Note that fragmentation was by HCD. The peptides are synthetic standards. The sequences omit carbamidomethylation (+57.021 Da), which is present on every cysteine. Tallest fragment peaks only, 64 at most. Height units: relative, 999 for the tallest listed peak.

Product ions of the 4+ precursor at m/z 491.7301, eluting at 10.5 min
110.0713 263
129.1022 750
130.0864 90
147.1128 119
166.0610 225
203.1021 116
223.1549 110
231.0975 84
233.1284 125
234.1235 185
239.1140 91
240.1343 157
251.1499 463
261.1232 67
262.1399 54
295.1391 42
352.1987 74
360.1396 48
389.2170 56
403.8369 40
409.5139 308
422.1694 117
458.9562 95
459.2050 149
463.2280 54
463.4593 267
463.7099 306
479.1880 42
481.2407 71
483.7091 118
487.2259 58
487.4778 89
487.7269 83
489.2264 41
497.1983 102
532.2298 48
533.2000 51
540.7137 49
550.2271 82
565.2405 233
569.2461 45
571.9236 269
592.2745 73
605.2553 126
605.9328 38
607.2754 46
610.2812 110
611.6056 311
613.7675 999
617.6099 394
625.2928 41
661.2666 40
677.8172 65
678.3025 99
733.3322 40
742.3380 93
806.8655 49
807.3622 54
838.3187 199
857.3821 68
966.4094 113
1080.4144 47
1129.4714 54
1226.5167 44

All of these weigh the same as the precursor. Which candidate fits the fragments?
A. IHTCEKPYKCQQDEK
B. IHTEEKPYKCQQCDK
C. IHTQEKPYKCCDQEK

(B)
b and y ions matched: 7 for A, 22 for B and 8 for C.

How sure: very strong
Peaks accounted for:
y1	147.1128
y2	262.1399
y3	422.1694
y4	550.2271
y6	838.3187
y7	966.4094
y7²⁺	483.7091
y8	1129.4714
y8²⁺	565.2405
y9	1226.5167
y9²⁺	613.7675
y9³⁺	409.5139
y10²⁺	677.8172
y11²⁺	742.3380
y12²⁺	806.8655
y13²⁺	857.3821
y13³⁺	571.9236
y14³⁺	617.6099
y14⁴⁺	463.4593
b2	251.1499
b3	352.1987
b4	481.2407
b5	610.2812
y1-H2O	129.1022
y1-NH3	130.0864
y4-NH3	533.2000
y5-NH3	661.2666
y9-NH3²⁺	605.2553
y11-H2O²⁺	733.3322
b4-H2O	463.2280
b5-H2O	592.2745
a2	223.1549
precursor-H2O⁴⁺	487.2259
precursor-NH3⁴⁺	487.4778
int(TE-CO)	203.1021
int(TE)	231.0975
int(PY-CO)	233.1284
int(HT)	239.1140
int(PY)	261.1232
int(TEE)	360.1396
int(KPY)	389.2170
int(HTEE)	497.1983
immonium H	110.0713
y14⁴⁺ isotope	463.7099
precursor-NH3⁴⁺ isotope	487.7269
y12²⁺ isotope	807.3622